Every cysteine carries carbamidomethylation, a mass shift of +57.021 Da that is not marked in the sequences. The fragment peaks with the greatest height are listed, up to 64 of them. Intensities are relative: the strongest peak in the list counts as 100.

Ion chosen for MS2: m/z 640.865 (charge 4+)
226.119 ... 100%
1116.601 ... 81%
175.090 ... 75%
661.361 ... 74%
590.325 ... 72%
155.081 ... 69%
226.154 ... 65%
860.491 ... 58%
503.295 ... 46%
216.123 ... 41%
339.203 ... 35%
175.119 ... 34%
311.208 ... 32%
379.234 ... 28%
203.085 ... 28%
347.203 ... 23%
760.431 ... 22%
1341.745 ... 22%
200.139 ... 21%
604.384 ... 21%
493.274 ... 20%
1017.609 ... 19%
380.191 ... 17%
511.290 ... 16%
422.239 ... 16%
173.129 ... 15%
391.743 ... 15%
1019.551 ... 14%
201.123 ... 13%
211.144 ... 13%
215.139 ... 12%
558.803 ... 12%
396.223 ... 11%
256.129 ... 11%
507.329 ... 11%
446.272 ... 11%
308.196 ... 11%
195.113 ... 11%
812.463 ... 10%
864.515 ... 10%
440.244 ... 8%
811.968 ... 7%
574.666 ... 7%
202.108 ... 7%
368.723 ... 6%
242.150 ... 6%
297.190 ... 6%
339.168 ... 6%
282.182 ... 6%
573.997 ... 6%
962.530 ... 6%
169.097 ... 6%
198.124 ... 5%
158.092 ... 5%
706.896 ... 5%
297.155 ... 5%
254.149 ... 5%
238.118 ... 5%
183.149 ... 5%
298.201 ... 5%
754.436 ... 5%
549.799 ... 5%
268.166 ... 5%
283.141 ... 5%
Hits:
- MAPGALTAKPPLAPKPGTTVASGVTAR - 0.99
Modifications: none | Calculated mass: 2559.4207 Da | Share of listed intensity explained: 84% | Cleavages seen: 16 of 26 | Order not fixed by the main ion series: M1-A2, G4-K9, P11-L12, P14-K15, T25-A26
Fragment annotation:
m/z 175.119: y1
m/z 347.203: y3
m/z 446.272: y4
m/z 503.295: y5
m/z 590.325: y6
m/z 661.361: y7
m/z 760.431: y8
m/z 962.530: y10
m/z 1019.551: y11
m/z 1116.601: y12
m/z 558.803: y12²⁺
m/z 1341.745: y14
m/z 706.896: y15²⁺
m/z 811.968: y17²⁺
m/z 860.491: y18²⁺
m/z 573.997: y18³⁺
m/z 754.436: y24³⁺
m/z 203.085: b2
m/z 158.092: y1-NH3
m/z 422.239: y9-H2O²⁺
m/z 549.799: y12-H2O²⁺
m/z 175.090: a2
m/z 155.081: int(PG)
m/z 169.097: int(AP)
m/z 173.129: int(TV-CO)
m/z 183.149: int(PL-CO)
m/z 195.113: int(PP)
m/z 200.139: int(AK)
m/z 201.123: int(TV)
m/z 211.144: int(PL)
m/z 215.139: int(LT)
m/z 226.119: int(APG)
m/z 226.154: int(KP)
m/z 238.118: int(PGT-H2O)
m/z 242.150: int(GAL)
m/z 256.129: int(PGT)
m/z 282.182: int(PLA)
m/z 297.155: int(APGA)
m/z 297.190: int(AKP)
m/z 308.196: int(PPL)
m/z 339.203: int(PGAL)
m/z 379.234: int(PPLA)
m/z 507.329: int(PLAPK)
m/z 511.290: int(PGALTA)
m/z 604.384: int(PPLAPK)
m/z 812.463: y17²⁺ iso1

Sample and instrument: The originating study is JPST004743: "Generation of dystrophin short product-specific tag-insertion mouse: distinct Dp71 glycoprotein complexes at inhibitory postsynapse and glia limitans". Organism(s): Mus musculus. The study built a mouse with a hemagglutinin (HA) tag inserted specifically into the short dystrophin product Dp71, to follow native Dp71 expression in the brain. Anti-HA pull-downs were used to find Dp71 binding partners in synaptic and glial complexes. The one run deposited comes from the tag-insertion (transgenic) mouse. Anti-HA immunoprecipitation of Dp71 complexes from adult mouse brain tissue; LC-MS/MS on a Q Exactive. Peptides were produced with trypsin as the protease. Fragmentation: HCD; instrument: Q Exactive.